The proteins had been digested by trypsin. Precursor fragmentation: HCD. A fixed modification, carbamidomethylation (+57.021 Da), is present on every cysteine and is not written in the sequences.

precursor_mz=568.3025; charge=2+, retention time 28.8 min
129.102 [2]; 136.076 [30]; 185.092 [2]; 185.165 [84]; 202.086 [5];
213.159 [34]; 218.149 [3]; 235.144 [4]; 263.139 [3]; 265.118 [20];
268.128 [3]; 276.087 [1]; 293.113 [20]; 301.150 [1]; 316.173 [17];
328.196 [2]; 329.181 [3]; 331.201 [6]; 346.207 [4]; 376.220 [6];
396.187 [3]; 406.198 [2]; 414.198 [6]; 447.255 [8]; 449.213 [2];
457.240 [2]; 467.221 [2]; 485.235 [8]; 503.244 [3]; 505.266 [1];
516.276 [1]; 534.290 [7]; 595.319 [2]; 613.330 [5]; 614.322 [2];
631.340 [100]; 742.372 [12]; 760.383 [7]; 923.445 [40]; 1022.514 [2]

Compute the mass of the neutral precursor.
Result 1134.590 Da; calc: (m/z − 1.00728) × 2.

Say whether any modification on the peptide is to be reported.
The answer is no.

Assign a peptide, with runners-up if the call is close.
{"LVYEPSTQAK": "firm"}

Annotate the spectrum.
218.149 -> y2 | 346.207 -> y3 | 447.255 -> y4 | 534.290 -> y5 | 631.340 -> y6 | 316.173 -> y6^2 | 760.383 -> y7 | 923.445 -> y8 | 1022.514 -> y9 | 213.159 -> b2 | 376.220 -> b3 | 505.266 -> b4 | 129.102 -> y1-18 | 328.196 -> y3-18 | 329.181 -> y3-17 | 516.276 -> y5-18 | 613.330 -> y6-18 | 742.372 -> y7-18 | 503.244 -> y9-17^2 | 185.165 -> a2 | 185.092 -> internal PS | 235.144 -> internal VY-28 | 263.139 -> internal VY | 265.118 -> internal YE-28 | 293.113 -> internal YE | 301.150 -> internal TQA | 414.198 -> internal PSTQ | 485.235 -> internal PSTQA | 136.076 -> immonium Y

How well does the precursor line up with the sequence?
A theoretical m/z of 568.3033 puts the error at -1.4 ppm.

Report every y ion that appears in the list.
y2, y3, y4, y5, y6, y7, y8 and y9.

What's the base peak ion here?
The peak at m/z 631.340 is assigned to y6, which represents the last 6 residues (PSTQAK), charge 1+.